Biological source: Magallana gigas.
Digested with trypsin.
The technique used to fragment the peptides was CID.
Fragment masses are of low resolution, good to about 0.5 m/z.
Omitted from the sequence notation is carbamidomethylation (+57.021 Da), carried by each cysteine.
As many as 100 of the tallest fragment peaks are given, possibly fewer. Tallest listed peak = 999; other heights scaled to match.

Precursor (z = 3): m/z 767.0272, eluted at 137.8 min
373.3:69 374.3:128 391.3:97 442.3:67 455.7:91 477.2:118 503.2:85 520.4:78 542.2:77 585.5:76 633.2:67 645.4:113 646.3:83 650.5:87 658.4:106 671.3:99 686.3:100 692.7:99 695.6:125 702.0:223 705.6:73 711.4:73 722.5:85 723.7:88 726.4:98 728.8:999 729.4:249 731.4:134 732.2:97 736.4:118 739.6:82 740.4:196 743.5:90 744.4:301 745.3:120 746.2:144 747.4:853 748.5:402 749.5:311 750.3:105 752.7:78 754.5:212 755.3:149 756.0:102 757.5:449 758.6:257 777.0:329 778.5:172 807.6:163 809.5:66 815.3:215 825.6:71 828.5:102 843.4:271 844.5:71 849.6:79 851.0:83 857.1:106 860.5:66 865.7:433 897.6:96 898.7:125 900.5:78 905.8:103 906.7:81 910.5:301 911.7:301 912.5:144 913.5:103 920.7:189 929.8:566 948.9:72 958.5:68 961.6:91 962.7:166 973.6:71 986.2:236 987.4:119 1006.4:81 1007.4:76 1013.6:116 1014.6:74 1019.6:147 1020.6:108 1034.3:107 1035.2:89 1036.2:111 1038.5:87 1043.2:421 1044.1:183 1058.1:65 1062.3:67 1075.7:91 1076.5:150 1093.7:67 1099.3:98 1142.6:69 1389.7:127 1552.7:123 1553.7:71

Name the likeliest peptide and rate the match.
FIDTPGLVDGDMQYPFDVNR, probability 0.99

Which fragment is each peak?
374.3 is y6(2+), 455.7 is y7(2+), 477.2 is b4, 503.2 is y4, 585.5 is y9(2+), 650.5 is y5, 671.3 is y11(2+), 695.6 is b13(2+), 726.4 is b7-H2O, 728.8 is y12(2+), 744.4 is b7, 745.3 is b7 13C, 747.4 is y6, 748.5 is y6 13C, 777.0 is b14(2+), 778.5 is y13(2+), 843.4 is b8, 844.5 is b8 13C, 910.5 is y7, 911.7 is y16(2+), 958.5 is b9, 962.7 is y17(2+), 1006.4 is b18(2+), 1038.5 is y8, 1076.5 is y19(2+), 1389.7 is b13, 1552.7 is b14, 1553.7 is b14 13C

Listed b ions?
b4, b7, b8, b9, b13, b14 and b18.

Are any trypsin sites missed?
None present.

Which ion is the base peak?
Peak m/z 728.8 -> y12(2+): the last 12 residues (DGDMQYPFDVNR), charge 2+.